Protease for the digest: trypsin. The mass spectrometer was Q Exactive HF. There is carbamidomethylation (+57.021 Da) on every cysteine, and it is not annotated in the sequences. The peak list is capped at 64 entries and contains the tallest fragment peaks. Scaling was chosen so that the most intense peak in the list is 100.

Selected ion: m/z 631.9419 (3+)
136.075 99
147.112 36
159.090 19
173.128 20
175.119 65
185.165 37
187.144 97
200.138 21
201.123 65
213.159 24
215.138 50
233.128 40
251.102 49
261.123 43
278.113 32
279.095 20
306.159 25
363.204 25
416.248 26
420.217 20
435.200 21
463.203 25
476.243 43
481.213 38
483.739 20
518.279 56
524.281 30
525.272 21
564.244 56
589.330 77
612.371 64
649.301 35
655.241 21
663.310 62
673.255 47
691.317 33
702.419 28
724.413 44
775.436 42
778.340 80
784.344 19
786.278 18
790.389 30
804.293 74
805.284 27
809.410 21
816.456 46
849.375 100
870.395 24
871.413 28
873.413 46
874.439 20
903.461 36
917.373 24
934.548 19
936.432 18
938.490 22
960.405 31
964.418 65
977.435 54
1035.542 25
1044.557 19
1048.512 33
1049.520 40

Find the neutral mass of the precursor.
Computed: 1892.804 Da. Method: (m/z − 1.00728) × 3.

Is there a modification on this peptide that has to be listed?
No modifications to list.

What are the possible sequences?
EEHYNMLQADVEEMR
How sure: 0.99

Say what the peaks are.
136.075 [Imm-Y], 175.119 [y1+], 306.159 [y2+], 435.200 [y3+], 564.244 [y4+], 655.241 [b5-H2O+], 663.310 [y5+], 673.255 [b5+], 778.340 [y6+], 786.278 [b6-H2O+], 804.293 [b6+], 849.375 [y7+], 917.373 [b7+], 960.405 [y8-NH3+], 977.435 [y8+]
Probably mixed in: HAGQSPAEADLNLLETAR (3+), giving 476.243 [y4+], 481.213 [b5+], 589.330 [y5+], 649.301 [b7+], 816.456 [y7+]